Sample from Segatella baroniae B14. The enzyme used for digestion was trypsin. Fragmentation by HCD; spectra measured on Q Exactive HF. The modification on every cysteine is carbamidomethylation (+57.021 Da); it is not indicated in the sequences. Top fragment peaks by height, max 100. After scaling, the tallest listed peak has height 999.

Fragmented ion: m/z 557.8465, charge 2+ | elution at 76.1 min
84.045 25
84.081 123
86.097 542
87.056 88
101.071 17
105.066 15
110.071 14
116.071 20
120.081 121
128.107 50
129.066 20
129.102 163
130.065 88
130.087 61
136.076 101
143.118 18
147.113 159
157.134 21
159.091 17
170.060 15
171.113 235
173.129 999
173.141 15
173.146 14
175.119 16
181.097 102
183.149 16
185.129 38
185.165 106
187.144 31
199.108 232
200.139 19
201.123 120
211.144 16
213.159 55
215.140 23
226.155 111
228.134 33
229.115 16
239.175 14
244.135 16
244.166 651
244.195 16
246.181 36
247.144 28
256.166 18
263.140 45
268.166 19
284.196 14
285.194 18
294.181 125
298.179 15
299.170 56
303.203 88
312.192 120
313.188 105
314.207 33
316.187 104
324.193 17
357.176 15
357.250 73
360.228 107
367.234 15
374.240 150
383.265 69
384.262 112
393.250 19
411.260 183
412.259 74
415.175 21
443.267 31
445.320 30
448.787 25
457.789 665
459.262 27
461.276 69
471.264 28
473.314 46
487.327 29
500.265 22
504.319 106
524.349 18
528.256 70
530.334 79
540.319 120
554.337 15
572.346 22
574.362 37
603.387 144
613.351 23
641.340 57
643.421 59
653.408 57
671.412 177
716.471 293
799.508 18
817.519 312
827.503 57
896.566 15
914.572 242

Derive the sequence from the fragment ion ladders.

With a charge of 2+, the precursor at m/z 557.8465 amounts to 1113.678 Da as a neutral molecule.

In the y series, reading runs from the C-terminus and begins at water plus a proton (19.018):
y1 147.113: +128.095 = K
y2 244.166: +97.053 = P
y3 357.250: +113.084 = L/I
y4 504.319: +147.069 = F
y5 603.387: +99.068 = V
y6 716.471: +113.084 = L/I
y7 817.519: +101.048 = T
y8 914.572: +97.053 = P
Step from the last y ion to MH+: 200.11 = a gap that fits L/I + S, or T + V (order open)

Stepping through the b ions from the N-terminus, beginning from a proton (1.007):
b2 201.123: +200.116 = a gap that fits L/I + S, or T + V (order open)
b3 298.179: +97.056 = P

That gives (200.116 Da)PTLVFLPK; these steps do not settle the rest. Any L could be I.

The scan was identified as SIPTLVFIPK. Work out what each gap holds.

SI accounts for the 200.116 gap (calc. 200.116).
Calculated mass 1113.680 Da; observed 1113.678 Da.

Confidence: 99%
Peak labels:
84.081,immonium K-NH3
86.097,immonium L/I
120.081,immonium F
129.102,y(1)-H2O
130.087,y(1)-NH3
147.113,y(1)
171.113,int. PT-CO
173.129,a(2)
181.097,int. PT-H2O
183.149,int. IP-CO
185.165,int. LV-CO
187.144,int. TL-CO
199.108,int. PT
201.123,b(2)
211.144,int. IP
213.159,int. LV
215.140,int. TL
226.155,y(2)-H2O
244.166,y(2)
247.144,int. VF
294.181,int. IPT-H2O
298.179,b(3)
312.192,int. IPT
314.207,int. TLV
357.250,y(3)
360.228,int. LVF
411.260,int. PTLV
448.787,y(8)-H2O²⁺
457.789,y(8)²⁺
461.276,int. TLVF
473.314,int. LVFI
504.319,y(4)
603.387,y(5)
671.412,int. PTLVFI
716.471,y(6)
799.508,y(7)-H2O
817.519,y(7)
896.566,y(8)-H2O
914.572,y(8)